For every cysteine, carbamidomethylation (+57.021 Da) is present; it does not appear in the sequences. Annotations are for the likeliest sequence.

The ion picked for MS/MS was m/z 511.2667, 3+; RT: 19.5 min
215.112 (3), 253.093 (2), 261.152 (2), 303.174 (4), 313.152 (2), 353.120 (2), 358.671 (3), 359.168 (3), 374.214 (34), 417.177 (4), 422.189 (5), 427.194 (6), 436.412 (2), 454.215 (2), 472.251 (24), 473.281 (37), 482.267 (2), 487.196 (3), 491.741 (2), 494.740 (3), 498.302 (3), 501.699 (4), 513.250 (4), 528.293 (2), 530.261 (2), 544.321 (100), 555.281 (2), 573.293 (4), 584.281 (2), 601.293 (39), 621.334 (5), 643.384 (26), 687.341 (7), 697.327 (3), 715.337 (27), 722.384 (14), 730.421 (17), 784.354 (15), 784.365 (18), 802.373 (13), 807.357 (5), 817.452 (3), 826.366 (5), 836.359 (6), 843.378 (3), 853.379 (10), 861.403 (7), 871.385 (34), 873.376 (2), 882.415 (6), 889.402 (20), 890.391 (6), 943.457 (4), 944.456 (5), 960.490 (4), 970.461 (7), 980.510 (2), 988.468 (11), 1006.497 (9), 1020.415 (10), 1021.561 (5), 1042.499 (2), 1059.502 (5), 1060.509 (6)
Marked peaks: 303.17 = y3 +AGR, 374.21 = y4 +A, 473.28 = y5 +V, 544.32 = y6 +A, 643.38 = y7 +V, 730.42 = y8 +S, 817.45 = y9 +S, 359.17 = b3 +RSD, 472.25 = b4 +L, 601.29 = b5 +E, 715.34 = b6 +N, 802.37 = b7 +S, 889.40 = b8 +S, 988.47 = b9 +V, 494.74 = b9++, 1059.50 = b10 +A, 530.26 = b10++, 215.11 = y2-NH3, 697.33 = b6-H2O, 784.35 = b7-H2O, 871.39 = b8-H2O, 970.46 = b9-H2O, 687.34 = a6, 861.40 = a8, 1060.51 = b10 M+1
Potential peptides:
- RSDLENSSVAVAAGR: 0.99
Formula: C61H106N22O24 | Error: +2.1 ppm | Cleavages seen: 10 of 14 | Source protein: Iron-regulated outer membrane virulence protein (CCNA_01196, A0A0H3C8V7) | Position in protein: 262-276 | Neutral mass: 1530.778 Da | Residues whose order the peaks leave open: R1-D3, A13-R15

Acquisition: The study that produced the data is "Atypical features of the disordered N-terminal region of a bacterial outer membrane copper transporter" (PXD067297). Source organism: Caulobacter vibrioides NA1000. Sample details: strain: NA1000; medium: PYE. Protease for the digest: trypsin. Data acquired on timsTOF Pro.